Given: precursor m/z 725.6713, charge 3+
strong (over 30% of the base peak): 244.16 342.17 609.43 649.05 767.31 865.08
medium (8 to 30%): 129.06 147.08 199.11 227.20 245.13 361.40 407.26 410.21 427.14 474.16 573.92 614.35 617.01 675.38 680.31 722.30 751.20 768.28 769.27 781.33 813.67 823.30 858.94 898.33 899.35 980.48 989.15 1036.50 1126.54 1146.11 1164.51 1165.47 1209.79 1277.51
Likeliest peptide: SKYDDITPEDIMSAAMYPK (0.99)
Modifications: none; Molecular formula: C95H147N21O33S2; Error: +0.4 ppm; Share of listed intensity explained: 45%; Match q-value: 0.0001; Protein match: Pyruvate carboxylase (LOC108715122, A0A1L8GCZ4); Order taken from the database: S1-K2, Y3-I6, P8-E9, A15-M16
Identified fragments: y1-H2O at 129.06; y1 at 147.08; b2-NH3 at 199.11; y2-NH3 at 227.20; y2 at 244.16; y3 at 407.26; b10-H2O 2+ at 573.92; y5 at 609.43; y6 at 680.31; b6 at 722.30; y7 at 767.31; y7 13C at 768.28; b7 at 823.30; y8 at 898.33; y17 2+ at 980.48; y10 at 1126.54; b10 at 1164.51; b11 at 1277.51

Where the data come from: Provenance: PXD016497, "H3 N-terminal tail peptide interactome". Biological source: Xenopus laevis. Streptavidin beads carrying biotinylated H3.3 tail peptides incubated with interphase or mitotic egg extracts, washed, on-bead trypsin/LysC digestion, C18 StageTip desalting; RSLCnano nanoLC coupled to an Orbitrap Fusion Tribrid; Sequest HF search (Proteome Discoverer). The sample: material: egg extract; extract: biotinylated H3.3 N-terminal tail peptide pull-down, streptavidin beads. For digestion, trypsin was used. Frag. method: HCD. Expect fragment mass errors of up to 0.5 m/z.